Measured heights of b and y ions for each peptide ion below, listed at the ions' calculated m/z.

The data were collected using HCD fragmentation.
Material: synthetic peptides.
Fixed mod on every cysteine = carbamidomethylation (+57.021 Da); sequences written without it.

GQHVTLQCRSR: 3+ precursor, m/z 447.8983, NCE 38
175.119:12 <y1>
186.087:10 <b2>
262.151:6 <y2>
289.645:2 <y4++>
323.146:12 <b3>
353.674:6 <y5++>
410.216:13 <y6++>
460.740:75 <y7++>
510.274:100 <y8++>
578.283:4 <y4>
578.804:29 <y9++>
819.425:2 <y6>
920.473:4 <y7>

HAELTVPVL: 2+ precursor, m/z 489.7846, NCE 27
132.102:13 <y1>
209.103:3 <b2>
231.170:3 <y2>
326.177:4 <b6++>
328.223:49 <y3>
338.146:2 <b3>
374.703:19 <b7++>
424.237:1 <b8++>
427.292:1 <y4>
451.230:6 <b4>
552.278:11 <b5>
651.346:100 <b6>
748.399:1 <b7>
847.467:13 <b8>

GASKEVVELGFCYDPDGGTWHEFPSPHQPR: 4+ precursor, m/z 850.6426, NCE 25
272.172:7 <y2>
400.230:2 <y3>
400.711:2 <b8++>
409.717:2 <y7++>
457.253:2 <b9++>
473.230:2 <y11+++>
473.235:2 <b5>
483.251:2 <y8++>
485.764:5 <b10++>
559.298:4 <b11++>
572.304:9 <b6>
615.620:16 <y16+++>
634.342:6 <y5>
639.313:2 <b12++>
653.963:3 <y17+++>
671.372:12 <b7>
709.342:2 <y11++>
721.374:3 <y6>
761.661:7 <y19+++>
778.359:3 <b14++>
788.376:3 <y13++>
800.415:19 <b8>
816.887:17 <y14++>
818.427:25 <y7>
867.385:2 <y22+++>
874.400:7 <y15++>
910.399:2 <y23+++>
913.499:11 <b9>
922.927:100 <y16++>
965.495:9 <y8>
970.520:20 <b10>
976.445:2 <y25+++>
980.440:28 <y17++>
1061.972:33 <y18++>
1094.538:5 <y9>
1117.589:11 <b11>
1141.987:17 <y19++>
1215.521:5 <y20++>
1231.597:5 <y10>
1244.032:6 <y21++>
1417.676:2 <y11>
1555.710:3 <b14>

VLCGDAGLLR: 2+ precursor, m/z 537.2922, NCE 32
175.119:9 <y1>
213.160:25 <b2>
265.176:1 <y5++>
288.203:5 <y2>
322.690:1 <y6++>
373.190:6 <b3>
401.287:3 <y3>
430.212:1 <b4>
431.216:29 <y8++>
458.309:18 <y4>
487.758:6 <y9++>
529.346:43 <y5>
545.239:1 <b5>
616.276:1 <b6>
644.373:14 <y6>
673.297:1 <b7>
701.394:55 <y7>
861.425:100 <y8>
974.509:7 <y9>

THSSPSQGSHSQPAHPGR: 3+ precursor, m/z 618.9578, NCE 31
239.114:89 <b2>
317.675:4 <y6++>
326.146:18 <b3>
329.193:26 <y3>
466.252:5 <y4>
547.237:4 <b11++>
634.342:47 <y6>
721.848:46 <y14++>
762.401:7 <y7>
765.364:27 <y15++>
808.880:100 <y16++>
849.433:21 <y8>

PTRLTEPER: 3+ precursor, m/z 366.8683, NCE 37
175.119:100 <y1>
178.108:8 <b3++>
199.108:22 <b2>
201.111:9 <y3++>
304.162:22 <y2>
355.209:16 <b3>
401.214:81 <y3>
450.749:13 <y7++>
501.272:41 <y8++>
530.257:13 <y4>
569.341:5 <b5>
631.305:13 <y5>
744.389:19 <y6>

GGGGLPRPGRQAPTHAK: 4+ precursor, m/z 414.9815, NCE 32
115.050:33 <b2>
147.113:52 <y1>
172.072:6 <b3>
218.150:31 <y2>
355.209:4 <y3>
439.250:100 <y12+++>
476.944:17 <y13+++>
483.267:4 <y9++>
495.951:74 <y14+++>
514.959:100 <y15+++>
531.794:14 <y10++>
533.966:30 <y16+++>
553.309:5 <y5>
595.331:19 <b7>
624.346:5 <y6>
658.371:6 <y12++>

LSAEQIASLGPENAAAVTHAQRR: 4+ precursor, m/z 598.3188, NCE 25
175.119:1 <y1>
201.123:9 <b2>
272.160:1 <b3>
401.203:3 <b4>
434.249:2 <y7++>
469.768:2 <y8++>
474.252:44 <y13+++>
493.259:31 <y14+++>
505.286:9 <y9++>
529.262:15 <b5>
530.953:9 <y15+++>
540.805:6 <y10++>
559.964:5 <y16+++>
583.643:3 <y17+++>
597.826:18 <y11++>
621.338:1 <y18+++>
642.346:12 <b6>
662.347:6 <y12++>
710.874:77 <y13++>
713.383:9 <b7>
739.385:100 <y14++>
739.385:100 <b22+++>
795.927:12 <y15++>
800.415:12 <b8>
839.443:31 <y16++>
874.961:9 <y17++>
970.520:3 <b10>

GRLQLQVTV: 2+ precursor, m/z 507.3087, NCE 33
118.086:43 <y1>
214.130:5 <b2>
219.134:65 <y2>
228.140:5 <b4++>
284.682:13 <b5++>
348.711:14 <b6++>
448.769:9 <b8++>
455.272:33 <b4>
568.357:36 <b5>
696.415:100 <b6>
795.484:58 <b7>
800.488:29 <y7>
896.531:20 <b8>

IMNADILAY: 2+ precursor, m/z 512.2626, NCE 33
182.081:100 <y1>
245.132:4 <b2>
253.118:33 <y2>
430.212:4 <b4>
545.239:32 <b5>
658.323:22 <b6>
771.407:6 <b7>